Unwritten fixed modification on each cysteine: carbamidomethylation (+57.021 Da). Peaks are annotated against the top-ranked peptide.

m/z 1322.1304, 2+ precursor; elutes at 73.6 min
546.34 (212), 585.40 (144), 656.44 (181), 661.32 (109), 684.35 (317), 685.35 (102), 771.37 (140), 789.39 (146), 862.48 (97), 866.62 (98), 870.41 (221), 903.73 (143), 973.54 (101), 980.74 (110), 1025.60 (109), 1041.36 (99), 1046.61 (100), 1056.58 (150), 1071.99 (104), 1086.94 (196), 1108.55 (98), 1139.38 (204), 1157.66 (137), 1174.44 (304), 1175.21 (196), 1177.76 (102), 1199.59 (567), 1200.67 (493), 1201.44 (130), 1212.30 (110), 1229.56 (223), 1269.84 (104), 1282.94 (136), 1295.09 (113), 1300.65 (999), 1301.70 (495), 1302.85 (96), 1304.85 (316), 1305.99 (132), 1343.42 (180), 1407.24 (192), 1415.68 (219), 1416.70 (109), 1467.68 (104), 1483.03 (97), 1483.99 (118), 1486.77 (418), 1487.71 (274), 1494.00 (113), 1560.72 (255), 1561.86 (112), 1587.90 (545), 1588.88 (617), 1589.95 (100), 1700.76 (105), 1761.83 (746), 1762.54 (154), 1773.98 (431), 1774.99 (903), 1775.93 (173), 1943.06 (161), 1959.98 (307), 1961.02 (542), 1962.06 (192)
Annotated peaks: 546.34 [y4]; 585.40 [b6]; 656.44 [a7]; 661.32 [y5]; 684.35 [b7]; 685.35 [b7 isotope]; 771.37 [y6-18]; 789.39 [y6]; 870.41 [b8]; 973.54 [y8]; 980.74 [y16^2]; 1056.58 [b9]; 1157.66 [b10]; 1199.59 [y10]; 1200.67 [y10 isotope]; 1300.65 [y11]; 1301.70 [y11 isotope]; 1415.68 [y12]; 1416.70 [y12 isotope]; 1486.77 [y13]; 1487.71 [y13 isotope]; 1587.90 [y14]; 1588.88 [y14 isotope]; 1773.98 [y15]; 1959.98 [y16]
Suggested sequence: ADADVLVWWTADTPEALQDAYHR
Probability: 99%
Other contenders: n/a
Calculated mass: 2642.2401 Da | Explained intensity: 50% | Cleavages seen: 12 of 22 | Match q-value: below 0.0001 | Measured neutral mass: 2642.246 Da

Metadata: The sample originates from Cutibacterium granulosum DSM 20700. Proteins were proteolysed with trypsin. The mass spectrometer used was Orbitrap Fusion Lumos, with CID as the fragmentation method. Fragment masses are of low resolution, good to about 0.5 m/z.